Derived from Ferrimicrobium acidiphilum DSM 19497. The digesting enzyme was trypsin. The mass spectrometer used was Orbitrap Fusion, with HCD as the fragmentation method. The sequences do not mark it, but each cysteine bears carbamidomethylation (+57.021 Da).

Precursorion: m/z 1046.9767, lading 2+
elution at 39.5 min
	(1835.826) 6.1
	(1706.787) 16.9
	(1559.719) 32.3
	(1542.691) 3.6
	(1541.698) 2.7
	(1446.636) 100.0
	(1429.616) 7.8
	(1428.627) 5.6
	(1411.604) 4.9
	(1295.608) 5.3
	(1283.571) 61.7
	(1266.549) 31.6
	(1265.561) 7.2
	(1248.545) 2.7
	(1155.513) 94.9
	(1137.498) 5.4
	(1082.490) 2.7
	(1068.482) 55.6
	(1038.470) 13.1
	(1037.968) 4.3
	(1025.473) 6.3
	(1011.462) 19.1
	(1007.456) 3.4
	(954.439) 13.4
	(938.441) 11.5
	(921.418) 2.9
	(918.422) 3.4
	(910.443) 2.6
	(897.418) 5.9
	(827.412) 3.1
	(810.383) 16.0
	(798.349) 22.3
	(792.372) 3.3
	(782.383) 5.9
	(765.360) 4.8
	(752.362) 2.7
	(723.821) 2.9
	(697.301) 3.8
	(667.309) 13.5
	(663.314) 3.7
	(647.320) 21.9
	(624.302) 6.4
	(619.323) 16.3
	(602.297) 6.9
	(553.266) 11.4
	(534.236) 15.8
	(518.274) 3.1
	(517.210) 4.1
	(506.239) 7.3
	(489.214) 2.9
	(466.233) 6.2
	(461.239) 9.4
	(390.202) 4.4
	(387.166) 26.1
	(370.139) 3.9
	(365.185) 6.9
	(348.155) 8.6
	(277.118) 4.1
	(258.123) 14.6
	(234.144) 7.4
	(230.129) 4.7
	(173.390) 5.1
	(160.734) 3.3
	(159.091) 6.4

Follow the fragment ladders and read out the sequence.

The precursor at m/z 1046.9767 with charge 2+ has a neutral mass of 2091.939 Da.

We read the y series from the C-terminus, starting from water plus a proton (19.018):
y2 234.144: +215.126 = tentatively K + S, order unknown
y3 365.185: +131.041 = M
y4 466.233: +101.048 = T
y5 553.266: +87.033 = S
y6 667.309: +114.043 = N
y7 798.349: +131.040 = M
y8 897.418: +99.069 = V
y9 954.439: +57.021 = G
y10 1011.462: +57.023 = G
y11 1068.482: +57.020 = G
y12 1155.513: +87.031 = S
y13 1283.571: +128.058 = Q
y14 1446.636: +163.065 = Y
y15 1559.719: +113.083 = L/I
y16 1706.787: +147.068 = F
y17 1835.826: +129.039 = E
From the last y ion to the whole peptide (MH+): 257.12 = tentatively A + W, or E + K, or E + Q, order unknown

b ions read from the N-terminal end; the starting point is a proton (1.007):
b2 258.123: +257.116 = tentatively A + W, or E + Q, order unknown
b3 387.166: +129.043 = E
b4 534.236: +147.070 = F
b5 647.320: +113.084 = L/I
b6 810.383: +163.063 = Y
b7 938.441: +128.058 = Q
b8 1025.473: +87.032 = S
b9 1082.490: +57.017 = G
b 1295.608: +213.118 = tentatively G + R, or N + V, order unknown

So far the sequence reads [257.116]EFLYQSGGGVMNSTM[215.126], with masses in place of the unread parts. L is written for L/I.

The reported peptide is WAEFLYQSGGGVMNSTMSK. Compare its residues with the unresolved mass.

Gap 257.116 -> WA (257.116)
Gap 215.126 -> SK (215.127)
Calculated mass 2091.939 Da; observed 2091.939 Da.

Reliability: 98%
Ions assigned: 159.091 is imm W; 230.129 is a2; 234.144 is y2; 258.123 is b2; 277.118 is internal EF; 348.155 is y3-NH3; 365.185 is y3; 387.166 is b3; 390.202 is internal EFL; 461.239 is internal AEFL; 466.233 is y4; 506.239 is a4; 534.236 is b4; 553.266 is y5; 619.323 is a5; 647.320 is b5; 667.309 is y6; 723.821 is y14++; 782.383 is a6; 792.372 is b6-H2O; 798.349 is y7; 810.383 is b6; 897.418 is y8; 910.443 is a7; 918.422 is y17++; 921.418 is b7-NH3; 938.441 is b7; 954.439 is y9; 1007.456 is b8-H2O; 1011.462 is y10; 1025.473 is b8; 1037.968 is parent-H2O++; 1038.470 is parent-NH3++; 1068.482 is y11; 1082.490 is b9; 1137.498 is y12-H2O; 1155.513 is y12; 1265.561 is y13-H2O; 1266.549 is y13-NH3; 1283.571 is y13; 1295.608 is b12; 1428.627 is y14-H2O; 1429.616 is y14-NH3; 1446.636 is y14; 1541.698 is y15-H2O; 1542.691 is y15-NH3; 1559.719 is y15; 1706.787 is y16; 1835.826 is y17